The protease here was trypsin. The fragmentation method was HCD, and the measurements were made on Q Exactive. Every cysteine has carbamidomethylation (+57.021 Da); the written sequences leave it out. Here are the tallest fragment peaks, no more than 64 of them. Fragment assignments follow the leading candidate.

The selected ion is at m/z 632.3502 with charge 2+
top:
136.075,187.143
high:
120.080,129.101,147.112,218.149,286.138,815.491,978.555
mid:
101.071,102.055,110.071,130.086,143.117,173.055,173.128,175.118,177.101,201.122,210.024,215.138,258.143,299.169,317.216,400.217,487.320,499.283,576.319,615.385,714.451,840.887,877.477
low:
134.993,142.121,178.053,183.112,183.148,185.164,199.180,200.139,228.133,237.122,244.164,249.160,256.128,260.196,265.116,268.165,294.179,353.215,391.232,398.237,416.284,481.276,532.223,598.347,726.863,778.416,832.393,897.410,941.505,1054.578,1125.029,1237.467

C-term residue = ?
Lysine, symbol K.

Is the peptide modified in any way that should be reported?
Nope.

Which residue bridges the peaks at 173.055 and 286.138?
Observed difference: 113.083. Matching residue: leucine or isoleucine (L/I). Residue mass: 113.084.

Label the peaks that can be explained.
* 147.112 = y(1) +K
* 218.149 = y(2) +A
* 317.216 = y(3) +V
* 416.284 = y(4) +V
* 487.320 = y(5) +A
* 714.451 = y(7) +VQ
* 815.491 = y(8) +T
* 978.555 = y(9) +Y
* 173.055 = b(2) +DG
* 286.138 = b(3) +L
* 129.101 = y(1)-18
* 130.086 = y(1)-17
* 200.139 = y(2)-18
* 201.122 = y(2)-17
* 598.347 = y(6)-17
* 258.143 = a(3)
* 228.133 = internal VQ
* 237.122 = internal YT-28
* 265.116 = internal YT
* 299.169 = internal VQA
* 398.237 = internal VQAV
* 400.217 = internal TVQA
* 101.071 = immonium Q
* 136.075 = immonium Y

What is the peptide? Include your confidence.
1. DGLYTVQAVVAK (0.99)

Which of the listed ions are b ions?
b2 and b3.